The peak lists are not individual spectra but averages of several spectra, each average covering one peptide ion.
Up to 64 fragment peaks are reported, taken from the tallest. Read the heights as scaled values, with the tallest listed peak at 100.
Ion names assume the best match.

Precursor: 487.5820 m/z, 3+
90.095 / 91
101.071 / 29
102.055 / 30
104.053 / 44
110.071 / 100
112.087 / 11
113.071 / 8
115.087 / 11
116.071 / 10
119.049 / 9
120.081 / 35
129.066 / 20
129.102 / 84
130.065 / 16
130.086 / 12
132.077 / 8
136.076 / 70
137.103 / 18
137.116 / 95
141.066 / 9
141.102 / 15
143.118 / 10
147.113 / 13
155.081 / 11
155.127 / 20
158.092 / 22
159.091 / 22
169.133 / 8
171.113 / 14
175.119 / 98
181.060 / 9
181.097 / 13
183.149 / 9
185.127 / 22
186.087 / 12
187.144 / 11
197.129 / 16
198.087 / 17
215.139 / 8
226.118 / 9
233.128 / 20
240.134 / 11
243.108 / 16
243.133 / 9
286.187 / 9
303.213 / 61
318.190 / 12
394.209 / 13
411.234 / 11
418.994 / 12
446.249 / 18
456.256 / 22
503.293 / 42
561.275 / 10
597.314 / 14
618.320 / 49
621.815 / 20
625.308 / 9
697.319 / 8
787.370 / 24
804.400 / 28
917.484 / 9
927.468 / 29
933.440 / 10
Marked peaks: 175.119: y1, 303.213: y2, 503.293: y4, 618.320: y5, 804.400: y6, 917.484: y7, 171.113: b2, 158.092: y1-NH3, 286.187: y2-NH3, 787.370: y6-NH3, 143.118: a2, 243.108: GAN internal, 102.055: imm(E), 104.053: imm(M), 112.087: imm(R-NH3), 159.091: imm(W)
Putative peptide: IGANM[+57.0215]IWDAEKR
Posterior probability: 90%
Could also be: [+57.0215]-IGANMIWDAEKR (prob. 5%)
Mods: carbamidomethylation on M5 | Chemical formula: C63H101N19O19S | Monoisotopic mass: 1459.7242 Da | Matched intensity: 32% | From protein: Cysteine synthase A (cysK, P0ABK5) | Species: Escherichia coli

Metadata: Taxonomy: Escherichia coli. Fragmentation | HCD.